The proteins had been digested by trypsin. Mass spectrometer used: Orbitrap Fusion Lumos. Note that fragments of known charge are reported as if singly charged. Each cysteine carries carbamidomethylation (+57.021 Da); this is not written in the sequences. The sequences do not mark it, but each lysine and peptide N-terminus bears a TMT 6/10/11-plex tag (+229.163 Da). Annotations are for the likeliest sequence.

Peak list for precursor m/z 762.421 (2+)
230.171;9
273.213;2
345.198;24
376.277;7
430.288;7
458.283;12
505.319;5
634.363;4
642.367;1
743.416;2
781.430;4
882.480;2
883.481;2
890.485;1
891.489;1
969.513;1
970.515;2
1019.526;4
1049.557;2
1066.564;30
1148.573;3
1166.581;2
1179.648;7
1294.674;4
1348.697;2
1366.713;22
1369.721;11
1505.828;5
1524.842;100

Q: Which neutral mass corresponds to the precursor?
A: 1522.827 Da, where the mass equals 2 times (m/z − 1.00728).

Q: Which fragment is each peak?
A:
y1 +K	376.277
y2 +E	505.319
y3 +E	634.363
y4 +F	781.430
y5 +T	882.480
y6 +S	969.513
y7 +P	1066.564
y8 +L	1179.648
b1 +D	345.198
b2 +L	458.283
b4 +PS	642.367
b5 +T	743.416
b6 +F	890.485
b7 +E	1019.526
b8 +E	1148.573
a2	430.288
tag ion	230.171
b6 iso1	891.489

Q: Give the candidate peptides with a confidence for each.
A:
* DLPSTFEEK (confidence 0.99)